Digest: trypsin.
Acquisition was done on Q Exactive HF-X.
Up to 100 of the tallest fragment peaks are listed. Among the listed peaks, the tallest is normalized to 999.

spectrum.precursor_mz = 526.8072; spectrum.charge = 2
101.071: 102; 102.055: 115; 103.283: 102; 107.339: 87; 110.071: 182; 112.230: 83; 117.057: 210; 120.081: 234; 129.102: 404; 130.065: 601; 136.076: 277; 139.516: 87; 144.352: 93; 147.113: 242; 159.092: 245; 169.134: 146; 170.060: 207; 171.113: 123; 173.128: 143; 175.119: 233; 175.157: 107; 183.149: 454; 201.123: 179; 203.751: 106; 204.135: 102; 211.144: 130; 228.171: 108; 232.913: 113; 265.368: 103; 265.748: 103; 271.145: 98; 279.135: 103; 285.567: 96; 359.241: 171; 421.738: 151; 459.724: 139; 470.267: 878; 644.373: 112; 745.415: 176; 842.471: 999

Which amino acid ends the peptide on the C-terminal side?
Arginine, symbol R.

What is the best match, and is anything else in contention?
LPPTVADALR (0.99)

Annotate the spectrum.
175.119 [y1] | 183.149 [a2] | 211.144 [b2] | 359.241 [y3] | 421.738 [y8(2+)] | 470.267 [y9(2+)] | 644.373 [y6] | 745.415 [y7] | 842.471 [y8]